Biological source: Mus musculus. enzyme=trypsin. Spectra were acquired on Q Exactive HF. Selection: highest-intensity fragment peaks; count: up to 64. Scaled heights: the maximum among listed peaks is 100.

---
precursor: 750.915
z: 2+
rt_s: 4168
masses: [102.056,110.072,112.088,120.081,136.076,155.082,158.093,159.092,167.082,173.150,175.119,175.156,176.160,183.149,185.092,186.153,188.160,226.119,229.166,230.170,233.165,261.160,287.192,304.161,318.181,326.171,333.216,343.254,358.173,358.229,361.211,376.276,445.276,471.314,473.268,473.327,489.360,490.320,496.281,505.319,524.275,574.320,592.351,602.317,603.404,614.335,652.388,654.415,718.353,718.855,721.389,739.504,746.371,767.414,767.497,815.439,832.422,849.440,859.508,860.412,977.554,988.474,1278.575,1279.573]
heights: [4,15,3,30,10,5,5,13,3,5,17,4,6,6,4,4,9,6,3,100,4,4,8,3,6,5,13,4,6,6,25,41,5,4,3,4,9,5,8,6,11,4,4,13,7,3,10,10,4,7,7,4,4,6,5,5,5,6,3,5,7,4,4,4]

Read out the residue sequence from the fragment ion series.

For precursor m/z 750.915 and charge 2+: neutral mass 1499.815 Da.

Series: y; read from: C-terminus; start: water plus a proton (19.018):
y1 376.276: +357.258 = K(+229.16)
y2 505.319: +129.043 = E
y3 652.388: +147.069 = F
y4 767.414: +115.026 = D
y6 977.554: +210.140 = a gap that could be L/I + P
Difference between MH+ and the last y ion: 523.27 = a gap that could be F + M(+15.99), or M + Y, after taking off the terminal +229.16

b ions in order from the N-terminus, measured from a proton (1.007):
b1 361.211: +360.204 = M with the terminal +229.16
b2 524.275: +163.064 = Y
b? 849.440: +325.165 = residues not identified by this step
Final b -> MH+ less water: 633.37 = residues not identified by this step

That gives [TMT6plex]-MY<gap 210.140>DFEK[TMT6plex]; these steps do not settle the rest.

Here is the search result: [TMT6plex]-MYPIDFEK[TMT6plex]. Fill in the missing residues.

- PI: calculated 210.137, observed 210.140
The peptide's calculated mass is 1499.810 Da.

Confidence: very strong, 99%
Fragment annotation: y1+ 376.276, y2+ 505.319, y3+ 652.388, y4+ 767.414, y6+ 977.554, b1+ 361.211, b2+ 524.275, b5+ 849.440, a1+ 333.216, a2+ 496.281, int(PID) 326.171, imm(E) 102.056, imm(F) 120.081, imm(Y) 136.076, intact tag 230.170
Probably co-isolated: [TMT6plex]-QLC[Carbamidomethyl]DNAGFDATNILNK[TMT6plex], 3+, precursor 751.40. Ions: b2+ 471.314, y2+ 490.320, y3+ 603.404, b4+ 746.371, b5+ 860.412, b7+ 988.474